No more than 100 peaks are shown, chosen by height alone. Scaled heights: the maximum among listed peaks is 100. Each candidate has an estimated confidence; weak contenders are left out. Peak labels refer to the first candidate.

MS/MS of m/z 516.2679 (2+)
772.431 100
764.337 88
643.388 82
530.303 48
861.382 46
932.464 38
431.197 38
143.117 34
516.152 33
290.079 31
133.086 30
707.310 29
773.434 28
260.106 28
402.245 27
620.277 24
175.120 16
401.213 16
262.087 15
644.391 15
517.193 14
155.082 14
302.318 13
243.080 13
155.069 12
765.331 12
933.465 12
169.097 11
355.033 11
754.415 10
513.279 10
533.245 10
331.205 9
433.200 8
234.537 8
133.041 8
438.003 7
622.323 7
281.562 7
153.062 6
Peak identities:
y1: 175.120
y3: 331.205
y4: 402.245
y5: 530.303
y6: 643.388
y7: 772.431
y8: 932.464
b2: 260.106
y5-NH3: 513.279
y7-H2O: 754.415
int. C(cam)E-CO: 262.087
int. C(cam)E: 290.079
imm C(cam): 133.041
y6 13C: 644.391
y7 13C: 773.434
y8 13C: 933.465
Putative peptide: VC(cam)EIQAGVR (prob. 99%)
Modified residues: carbamidomethylation on C2
Formula: C42H74N14O14S
Theoretical neutral mass: 1030.5230 Da
Mass error: -1.7 ppm
Share of listed intensity explained: 49%
Bonds covered: 7 of 8
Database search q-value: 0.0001

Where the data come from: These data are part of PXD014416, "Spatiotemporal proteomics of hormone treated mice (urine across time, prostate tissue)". The sample is from Mus musculus. Experimental condition: material: prostate; treatment: untreated; time: 8 weeks. Enzyme used for proteolysis: trypsin. Tandem mass spectra were obtained on Q Exactive by means of HCD fragmentation.